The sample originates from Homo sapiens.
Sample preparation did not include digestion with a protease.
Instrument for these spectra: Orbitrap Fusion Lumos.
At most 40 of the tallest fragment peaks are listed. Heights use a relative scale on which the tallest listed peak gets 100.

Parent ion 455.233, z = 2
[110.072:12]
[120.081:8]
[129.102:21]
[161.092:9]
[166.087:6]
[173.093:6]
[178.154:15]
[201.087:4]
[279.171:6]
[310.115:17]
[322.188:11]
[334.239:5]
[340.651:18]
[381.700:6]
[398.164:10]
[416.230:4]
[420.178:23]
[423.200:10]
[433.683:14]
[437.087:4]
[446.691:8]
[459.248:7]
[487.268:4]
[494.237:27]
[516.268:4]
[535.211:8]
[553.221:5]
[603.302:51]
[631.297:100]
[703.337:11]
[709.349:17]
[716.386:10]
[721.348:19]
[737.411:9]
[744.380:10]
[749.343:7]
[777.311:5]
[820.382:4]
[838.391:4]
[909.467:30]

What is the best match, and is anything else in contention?
DGHLAHIF
P(correct): 99%
Other candidates: none close

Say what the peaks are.
110.072 → imm(H)
120.081 → imm(F)
166.087 → y1+
279.171 → y2+
310.115 → b3+
322.188 → int. HLA
416.230 → y3+
423.200 → b4+
459.248 → int. HLAH
487.268 → y4+
494.237 → b5+
603.302 → a6+
631.297 → b6+
716.386 → a7+
737.411 → y6+
744.380 → b7+

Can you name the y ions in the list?
y1, y2, y3, y4 and y6.

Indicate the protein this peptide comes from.
Nuclear prelamin A recognition factor (NARF, Q9UHQ1), residues 296 to 303.

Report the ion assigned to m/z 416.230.
m/z 416.230 is due to y3+, that is, the last 3 residues (HIF), charge 1+.